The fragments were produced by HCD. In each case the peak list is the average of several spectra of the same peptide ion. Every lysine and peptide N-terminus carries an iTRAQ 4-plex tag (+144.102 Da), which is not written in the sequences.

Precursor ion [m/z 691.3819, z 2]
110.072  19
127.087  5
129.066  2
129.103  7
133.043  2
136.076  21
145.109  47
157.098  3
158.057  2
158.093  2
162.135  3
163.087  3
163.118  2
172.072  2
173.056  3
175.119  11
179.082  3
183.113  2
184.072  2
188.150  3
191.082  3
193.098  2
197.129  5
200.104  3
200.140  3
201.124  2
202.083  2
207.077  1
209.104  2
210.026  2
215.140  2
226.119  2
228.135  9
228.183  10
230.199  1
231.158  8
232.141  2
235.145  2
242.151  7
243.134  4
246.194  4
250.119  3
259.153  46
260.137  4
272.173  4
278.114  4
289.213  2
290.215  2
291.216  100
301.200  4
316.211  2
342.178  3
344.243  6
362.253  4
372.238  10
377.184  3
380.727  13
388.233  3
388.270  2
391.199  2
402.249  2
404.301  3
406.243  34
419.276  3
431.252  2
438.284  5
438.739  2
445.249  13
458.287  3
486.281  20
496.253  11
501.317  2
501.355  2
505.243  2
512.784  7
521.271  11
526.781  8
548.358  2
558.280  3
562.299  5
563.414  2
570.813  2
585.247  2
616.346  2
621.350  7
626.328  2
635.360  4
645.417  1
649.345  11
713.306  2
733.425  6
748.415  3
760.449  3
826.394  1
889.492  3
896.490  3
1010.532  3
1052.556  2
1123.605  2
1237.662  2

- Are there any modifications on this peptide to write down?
  No, nothing to report.

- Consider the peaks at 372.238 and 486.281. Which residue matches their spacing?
  The peaks are 114.043 apart, matching asparagine (N) with residue mass 114.043.

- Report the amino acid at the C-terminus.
  The residue is lysine (K).

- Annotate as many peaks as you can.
  y1 +K = 291.216, y2 +D = 406.243, y3 +D = 521.271, y5 +VL = 733.425, y6 +Y = 896.490, y7 +N = 1010.532, b1 +N = 259.153, b2 +I = 372.238, b3 +N = 486.281, b4 +Y = 649.345, b5 +V = 748.415, y2-18 = 388.233, y4-18 = 616.346, a1 = 231.158, a2 = 344.243, a3 = 458.287, a4 = 621.350, internal IN-28 = 200.140, internal IN = 228.135, internal NY-28 = 250.119, internal NY = 278.114, internal NYV = 377.184, internal INY = 391.199, imm Y = 136.076, intact tag = 145.109

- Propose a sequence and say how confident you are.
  {"NINYVLDDK": "99%"}